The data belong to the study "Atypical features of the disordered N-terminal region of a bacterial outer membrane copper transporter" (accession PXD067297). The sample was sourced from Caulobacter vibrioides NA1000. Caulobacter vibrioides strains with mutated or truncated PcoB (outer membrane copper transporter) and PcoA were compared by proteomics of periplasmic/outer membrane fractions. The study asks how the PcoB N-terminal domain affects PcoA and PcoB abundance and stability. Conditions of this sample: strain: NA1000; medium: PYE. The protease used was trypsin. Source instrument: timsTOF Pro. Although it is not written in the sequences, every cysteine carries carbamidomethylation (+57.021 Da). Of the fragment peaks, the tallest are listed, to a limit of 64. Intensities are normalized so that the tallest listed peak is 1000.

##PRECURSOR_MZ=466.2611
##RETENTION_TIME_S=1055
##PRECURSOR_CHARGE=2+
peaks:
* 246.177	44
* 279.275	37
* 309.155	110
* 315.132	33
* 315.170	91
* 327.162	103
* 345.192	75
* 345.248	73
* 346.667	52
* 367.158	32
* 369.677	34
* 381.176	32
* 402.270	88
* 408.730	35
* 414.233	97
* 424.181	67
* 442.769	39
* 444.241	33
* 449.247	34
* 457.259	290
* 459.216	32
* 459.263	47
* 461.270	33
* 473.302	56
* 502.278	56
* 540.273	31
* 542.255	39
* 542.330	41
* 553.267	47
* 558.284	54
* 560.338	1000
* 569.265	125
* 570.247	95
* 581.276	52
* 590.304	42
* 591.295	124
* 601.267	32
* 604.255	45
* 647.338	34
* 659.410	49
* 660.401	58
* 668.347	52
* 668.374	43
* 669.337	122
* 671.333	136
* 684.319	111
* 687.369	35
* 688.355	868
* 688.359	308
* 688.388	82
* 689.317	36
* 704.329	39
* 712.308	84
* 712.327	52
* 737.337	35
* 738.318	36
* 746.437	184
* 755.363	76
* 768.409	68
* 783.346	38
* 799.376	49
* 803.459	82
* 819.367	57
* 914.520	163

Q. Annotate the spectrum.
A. 246.177 y2, 345.248 y3, 402.270 y4, 473.302 y5, 560.338 y6, 659.410 y7, 746.437 y8, 803.459 y9, 459.216 b5, 542.330 y6-H2O, 569.265 b7-H2O, 570.247 b7-NH3, 457.259 precursor-H2O 2+

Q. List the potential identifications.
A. QGSVSAGVVK (prob. 99%)